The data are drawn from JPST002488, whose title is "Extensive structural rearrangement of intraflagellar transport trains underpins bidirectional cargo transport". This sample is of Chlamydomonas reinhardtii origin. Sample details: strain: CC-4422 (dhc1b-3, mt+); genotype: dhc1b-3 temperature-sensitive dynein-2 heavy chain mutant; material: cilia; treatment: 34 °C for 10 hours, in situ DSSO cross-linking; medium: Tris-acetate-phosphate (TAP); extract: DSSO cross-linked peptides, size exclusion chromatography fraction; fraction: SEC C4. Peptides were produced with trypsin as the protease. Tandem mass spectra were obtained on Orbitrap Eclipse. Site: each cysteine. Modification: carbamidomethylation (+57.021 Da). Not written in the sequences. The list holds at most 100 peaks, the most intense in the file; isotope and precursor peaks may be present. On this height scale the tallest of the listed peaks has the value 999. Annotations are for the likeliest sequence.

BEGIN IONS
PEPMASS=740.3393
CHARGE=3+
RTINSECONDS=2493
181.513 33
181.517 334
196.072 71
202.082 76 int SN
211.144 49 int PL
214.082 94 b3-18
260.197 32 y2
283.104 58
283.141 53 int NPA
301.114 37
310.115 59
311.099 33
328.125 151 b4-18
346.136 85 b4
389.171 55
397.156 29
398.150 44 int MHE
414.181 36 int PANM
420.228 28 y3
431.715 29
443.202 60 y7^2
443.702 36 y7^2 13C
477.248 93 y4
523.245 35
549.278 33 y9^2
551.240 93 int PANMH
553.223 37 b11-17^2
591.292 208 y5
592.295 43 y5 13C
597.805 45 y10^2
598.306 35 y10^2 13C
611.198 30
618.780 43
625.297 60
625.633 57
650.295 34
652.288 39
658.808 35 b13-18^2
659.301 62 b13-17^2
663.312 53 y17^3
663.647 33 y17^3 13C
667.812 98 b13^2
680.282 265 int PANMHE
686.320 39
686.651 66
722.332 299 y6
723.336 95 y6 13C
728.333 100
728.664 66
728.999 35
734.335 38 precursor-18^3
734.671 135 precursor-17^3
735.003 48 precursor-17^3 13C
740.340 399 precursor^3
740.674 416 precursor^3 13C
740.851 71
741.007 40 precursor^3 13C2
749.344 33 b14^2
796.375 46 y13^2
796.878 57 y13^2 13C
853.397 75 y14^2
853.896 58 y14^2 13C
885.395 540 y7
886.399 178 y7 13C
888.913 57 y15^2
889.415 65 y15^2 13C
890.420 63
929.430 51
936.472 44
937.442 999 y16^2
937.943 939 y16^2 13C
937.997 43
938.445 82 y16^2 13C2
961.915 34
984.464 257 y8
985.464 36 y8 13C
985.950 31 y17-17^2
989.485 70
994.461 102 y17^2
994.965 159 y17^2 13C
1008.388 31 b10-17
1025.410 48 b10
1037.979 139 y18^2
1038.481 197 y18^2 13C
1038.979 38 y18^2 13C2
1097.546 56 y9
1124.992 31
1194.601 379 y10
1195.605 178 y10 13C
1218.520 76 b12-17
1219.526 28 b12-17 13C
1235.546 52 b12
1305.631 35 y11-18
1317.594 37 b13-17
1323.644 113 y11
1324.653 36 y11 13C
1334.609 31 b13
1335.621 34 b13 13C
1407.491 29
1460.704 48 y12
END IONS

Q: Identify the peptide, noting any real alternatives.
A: GSSNPANMHEPLVYMNGCLK
How sure: almost certain
Runners-up: -